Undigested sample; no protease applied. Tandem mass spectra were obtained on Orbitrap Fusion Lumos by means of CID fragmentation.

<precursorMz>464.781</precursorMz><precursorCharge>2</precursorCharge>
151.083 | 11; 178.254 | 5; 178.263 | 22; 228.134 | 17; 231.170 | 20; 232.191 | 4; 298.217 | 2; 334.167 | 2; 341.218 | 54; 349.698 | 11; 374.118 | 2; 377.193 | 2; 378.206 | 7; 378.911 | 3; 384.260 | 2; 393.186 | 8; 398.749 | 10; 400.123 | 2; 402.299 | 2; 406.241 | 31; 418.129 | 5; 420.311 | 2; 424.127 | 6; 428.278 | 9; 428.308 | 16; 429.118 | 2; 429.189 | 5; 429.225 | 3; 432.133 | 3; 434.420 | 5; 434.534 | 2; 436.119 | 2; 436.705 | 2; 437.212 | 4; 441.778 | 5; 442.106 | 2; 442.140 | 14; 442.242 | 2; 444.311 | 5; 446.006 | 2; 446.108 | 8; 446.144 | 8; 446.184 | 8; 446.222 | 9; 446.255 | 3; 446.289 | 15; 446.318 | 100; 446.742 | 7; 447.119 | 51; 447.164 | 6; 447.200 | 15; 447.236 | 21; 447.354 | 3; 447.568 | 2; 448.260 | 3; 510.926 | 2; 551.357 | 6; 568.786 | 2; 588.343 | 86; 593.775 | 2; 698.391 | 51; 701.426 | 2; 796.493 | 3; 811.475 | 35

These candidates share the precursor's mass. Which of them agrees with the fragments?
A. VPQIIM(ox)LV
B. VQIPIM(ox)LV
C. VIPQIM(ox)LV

(B)

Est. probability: 0.99
Peaks accounted for: 228.134 [b2]; 231.170 [y2]; 341.218 [b3]; 378.206 [y3]; 551.357 [b5]; 588.343 [y5]; 698.391 [b6]; 701.426 [y6]; 811.475 [b7]